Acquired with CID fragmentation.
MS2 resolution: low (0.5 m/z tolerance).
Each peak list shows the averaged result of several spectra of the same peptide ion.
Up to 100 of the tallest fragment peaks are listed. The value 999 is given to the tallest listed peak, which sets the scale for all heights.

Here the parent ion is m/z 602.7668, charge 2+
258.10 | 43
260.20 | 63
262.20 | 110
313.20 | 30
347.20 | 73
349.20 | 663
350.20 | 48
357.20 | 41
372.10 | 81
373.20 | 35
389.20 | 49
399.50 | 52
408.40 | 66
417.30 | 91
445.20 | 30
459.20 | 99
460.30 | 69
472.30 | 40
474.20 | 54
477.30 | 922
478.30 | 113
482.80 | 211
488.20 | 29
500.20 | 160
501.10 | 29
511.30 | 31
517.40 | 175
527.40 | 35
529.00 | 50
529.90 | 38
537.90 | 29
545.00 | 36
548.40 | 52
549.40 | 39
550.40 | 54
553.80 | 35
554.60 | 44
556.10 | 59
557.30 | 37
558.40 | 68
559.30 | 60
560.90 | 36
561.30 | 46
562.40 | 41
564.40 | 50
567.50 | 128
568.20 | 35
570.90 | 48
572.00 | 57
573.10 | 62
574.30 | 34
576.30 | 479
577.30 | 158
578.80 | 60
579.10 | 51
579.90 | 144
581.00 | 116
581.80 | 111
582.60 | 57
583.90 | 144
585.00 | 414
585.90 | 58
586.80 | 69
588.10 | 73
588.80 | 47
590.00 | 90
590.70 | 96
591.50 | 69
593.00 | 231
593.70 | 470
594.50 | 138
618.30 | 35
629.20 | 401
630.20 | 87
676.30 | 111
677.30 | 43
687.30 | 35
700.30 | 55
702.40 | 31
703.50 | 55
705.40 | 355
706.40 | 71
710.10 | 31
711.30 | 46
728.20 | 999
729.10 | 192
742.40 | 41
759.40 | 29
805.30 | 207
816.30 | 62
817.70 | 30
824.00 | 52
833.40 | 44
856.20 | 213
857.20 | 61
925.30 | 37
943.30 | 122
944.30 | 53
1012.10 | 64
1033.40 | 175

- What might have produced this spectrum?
  Q(-17.03)EMQEVQSSR [very high]

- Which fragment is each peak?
  728.20 b6; 477.30 y4; 349.20 y3; 576.30 y5; 593.70 p-H2O++; 629.20 b5; 705.40 y6; 856.20 b7; 482.80 y8++; 729.10 b6 isotope; 500.20 b4; 577.30 y5 isotope; 943.30 b8; 478.30 y4 isotope; 262.20 y2; 459.20 y4-H2O; 417.30 y7++; 630.20 b5 isotope; 372.10 b3; 706.40 y6 isotope; 857.20 b7 isotope; 944.30 b8 isotope; 350.20 y3 isotope; 711.30 b6-NH3; 833.40 y7; 925.30 b8-H2O; 687.30 y6-H2O; 501.10 b4 isotope